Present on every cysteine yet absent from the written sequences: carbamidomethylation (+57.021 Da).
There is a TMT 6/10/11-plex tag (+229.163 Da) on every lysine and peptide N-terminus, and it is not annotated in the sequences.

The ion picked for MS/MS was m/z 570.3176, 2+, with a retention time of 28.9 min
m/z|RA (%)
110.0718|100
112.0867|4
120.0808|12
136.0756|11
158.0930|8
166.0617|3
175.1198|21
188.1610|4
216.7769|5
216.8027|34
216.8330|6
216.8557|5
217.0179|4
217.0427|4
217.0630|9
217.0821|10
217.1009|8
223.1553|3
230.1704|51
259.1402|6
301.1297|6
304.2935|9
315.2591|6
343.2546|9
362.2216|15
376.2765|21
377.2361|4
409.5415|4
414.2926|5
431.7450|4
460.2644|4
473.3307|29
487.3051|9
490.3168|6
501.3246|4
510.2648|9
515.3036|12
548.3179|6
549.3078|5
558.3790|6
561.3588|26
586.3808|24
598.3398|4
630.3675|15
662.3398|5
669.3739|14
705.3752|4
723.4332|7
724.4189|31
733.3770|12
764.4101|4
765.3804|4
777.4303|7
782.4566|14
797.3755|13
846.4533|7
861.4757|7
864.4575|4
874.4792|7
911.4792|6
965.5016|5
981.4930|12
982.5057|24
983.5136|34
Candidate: LASEFSTR
ID confidence: confident, 99%
Formula: C47[13C]4H83N12[15N]O16
Precursor error: +1.9 ppm
Intensity explained: 28%
Species: Rattus norvegicus
Precursor neutral mass: 1138.621 Da
Stretches of unproven order: none
Marked peaks: 175.12 -> y1, 510.26 -> y4, 797.38 -> y7, 343.25 -> b1, 414.29 -> b2, 501.32 -> b3, 630.37 -> b4, 777.43 -> b5, 864.46 -> b6, 965.50 -> b7, 158.09 -> y1-NH3, 259.14 -> y2-NH3, 846.45 -> b6-H2O, 315.26 -> a1, 473.33 -> a3, 112.09 -> Imm-R-NH3, 120.08 -> Imm-F, 230.17 -> tag ion
Probably co-isolated: VADM[+15.9949]ALHYANK (3+, m/z 569.65): 376.28 -> y1, 490.32 -> y2, 515.30 -> b3, 561.36 -> y3, 662.34 -> b4, 724.42 -> y4, 733.38 -> b5, 861.48 -> y5, 983.51 -> b7

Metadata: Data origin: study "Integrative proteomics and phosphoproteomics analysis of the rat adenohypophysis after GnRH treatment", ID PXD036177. The sample under study is from Rattus norvegicus. Experimental condition: material: adenohypophysis; multiplexed conditions: negative control and GnRH (gonadorelin) treated. Protein digestion was performed with trypsin. Spectra from Q Exactive HF, fragmentation method HCD.